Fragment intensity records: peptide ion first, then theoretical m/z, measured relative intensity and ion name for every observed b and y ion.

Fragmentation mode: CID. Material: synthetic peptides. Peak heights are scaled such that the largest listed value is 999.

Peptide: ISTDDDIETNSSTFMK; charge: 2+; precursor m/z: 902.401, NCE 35
278.153 30 y2
417.198 30 b4
425.222 100 y3
526.269 90 y4
532.225 80 b5
613.301 150 y5
647.252 140 b6
694.306 10 y12^2
700.333 230 y6
751.819 30 y13^2
760.336 160 b7
802.343 250 y14^2
814.376 290 y7
845.859 60 y15^2
889.379 140 b8
915.424 519 y8
990.426 50 b9
1044.467 999 y9
1104.469 40 b10
1157.551 230 y10
1191.501 40 b11
1272.578 180 y11
1278.533 20 b12
1379.581 30 b13
1387.605 120 y12
1502.631 80 y13
1526.649 30 b14
1603.679 30 y14
1657.690 30 b15

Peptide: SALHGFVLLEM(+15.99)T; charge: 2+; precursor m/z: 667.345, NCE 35
267.101 110 y2
396.144 190 y3
409.219 20 b4
509.228 280 y4
534.298 70 b10^2
588.310 30 y10^2
607.816 999 b11^2
613.309 100 b6
622.312 290 y5
712.378 370 b7
721.380 50 y6
825.462 509 b8
925.470 10 y8
938.546 709 b9
1062.529 10 y9
1067.588 340 b10
1214.624 10 b11

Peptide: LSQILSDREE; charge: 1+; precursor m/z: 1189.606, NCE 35
433.204 829 y3
442.266 90 b4
548.231 40 y4
555.350 60 b5
635.263 80 y5
642.382 20 b6
748.347 90 y6
757.409 40 b7
861.431 120 y7
913.510 649 b8
989.490 90 y8
1042.553 999 b9
1076.522 70 y9

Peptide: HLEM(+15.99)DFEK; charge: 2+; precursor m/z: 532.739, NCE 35
251.150 609 b2
276.155 40 y2
380.193 50 b3
423.224 529 y3
464.210 40 y7^2
538.251 20 y4
642.255 500 b5
685.286 130 y5
789.324 130 b6
814.329 999 y6
918.366 360 b7
927.413 430 y7

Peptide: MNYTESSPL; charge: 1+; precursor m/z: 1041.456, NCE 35
409.154 35 b3
510.202 35 b4
532.261 58 y5
633.309 116 y6
639.244 186 b5
726.276 116 b6
796.372 604 y7
813.308 999 b7
910.415 93 y8

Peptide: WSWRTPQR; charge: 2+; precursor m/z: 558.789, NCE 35
175.119 410 y1
251.143 53 y4^2
274.119 368 b2
303.178 42 y2
308.653 42 b4^2
329.193 126 y5^2
359.177 84 b5^2
400.230 431 y3
407.703 21 b6^2
422.233 294 y6^2
460.198 305 b3
465.749 305 y7^2
471.733 84 b7^2
501.278 662 y4
616.299 337 b4
657.379 74 y5
717.347 252 b5
814.399 32 b6
843.458 53 y6
930.490 21 y7
942.458 999 b7

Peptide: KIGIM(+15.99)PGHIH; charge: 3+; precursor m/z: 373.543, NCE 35
156.077 80 y1
203.614 10 y3^2
242.186 20 b2
269.161 40 y2
280.651 519 y5^2
299.208 10 b3
328.694 10 b6^2
354.168 190 y6^2
357.204 50 b7^2
406.220 130 y3
410.710 40 y7^2
412.292 500 b4
425.734 50 b8^2
439.221 500 y8^2
463.241 70 y4
482.276 50 b9^2
495.763 879 y9^2
559.327 100 b5
560.294 999 y5
707.329 50 y6

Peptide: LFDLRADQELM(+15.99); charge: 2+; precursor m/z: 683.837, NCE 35
261.160 43 b2
279.137 239 y2
376.187 152 b3
408.180 87 y3
416.222 65 b7^2
439.705 43 y7^2
489.271 43 b4
496.247 152 y8^2
536.238 152 y4
544.772 174 b9^2
553.761 65 y9^2
601.314 348 b10^2
627.295 130 y10^2
645.372 478 b5
651.265 912 y5
716.409 152 b6
722.303 261 y6
831.436 326 b7
878.404 174 y7
959.495 456 b8
991.488 109 y8
1088.537 543 b9
1106.515 239 y9
1201.621 999 b10